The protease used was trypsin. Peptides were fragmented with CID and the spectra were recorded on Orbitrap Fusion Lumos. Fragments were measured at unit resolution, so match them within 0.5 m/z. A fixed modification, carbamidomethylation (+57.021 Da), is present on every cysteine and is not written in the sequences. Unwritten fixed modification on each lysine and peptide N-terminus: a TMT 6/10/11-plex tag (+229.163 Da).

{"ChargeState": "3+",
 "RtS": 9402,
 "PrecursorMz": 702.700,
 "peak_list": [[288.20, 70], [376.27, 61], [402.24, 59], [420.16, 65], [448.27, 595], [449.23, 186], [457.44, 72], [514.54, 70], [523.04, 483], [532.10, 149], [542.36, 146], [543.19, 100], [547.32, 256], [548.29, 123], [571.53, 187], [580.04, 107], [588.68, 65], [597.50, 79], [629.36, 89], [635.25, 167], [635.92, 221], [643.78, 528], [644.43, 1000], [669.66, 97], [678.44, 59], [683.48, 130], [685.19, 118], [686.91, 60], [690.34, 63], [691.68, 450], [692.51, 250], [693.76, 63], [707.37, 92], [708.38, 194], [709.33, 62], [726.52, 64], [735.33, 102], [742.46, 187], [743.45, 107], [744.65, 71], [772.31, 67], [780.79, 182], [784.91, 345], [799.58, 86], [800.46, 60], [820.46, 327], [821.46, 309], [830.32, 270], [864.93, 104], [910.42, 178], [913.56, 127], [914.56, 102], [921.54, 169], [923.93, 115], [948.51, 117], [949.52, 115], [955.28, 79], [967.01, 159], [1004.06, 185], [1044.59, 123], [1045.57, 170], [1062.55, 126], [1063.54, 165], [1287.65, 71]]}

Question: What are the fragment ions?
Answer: y2 +IR (288.20), y3 +C (448.27), y4 +V (547.32), y5 +C (707.37), y6 +I (820.46), y7 +Q (948.51), y8 +N (1062.55), y8++ (532.10), y9++ +M (597.50), b3 +LAQ (542.36), b4 +S (629.36), b5 +L (742.46), b6 +G (799.58), b7 +N (913.56), b7++ (457.44), b8 +M (1044.59), b8++ (523.04), b9++ +N (580.04), b10++ +Q (643.78), b12++ +IC (780.79), b13++ +V (830.32), b14++ +C (910.42), y5-NH3 (690.34), b11-H2O++ (691.68), y3 13C (449.23), y4 13C (548.29), b5 13C (743.45)

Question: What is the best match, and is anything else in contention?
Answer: LAQSLGNMNQICVCIR, near certain

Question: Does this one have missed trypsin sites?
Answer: No missed sites.

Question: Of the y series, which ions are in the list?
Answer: y2, y3, y4, y5, y6, y7, y8 and y9.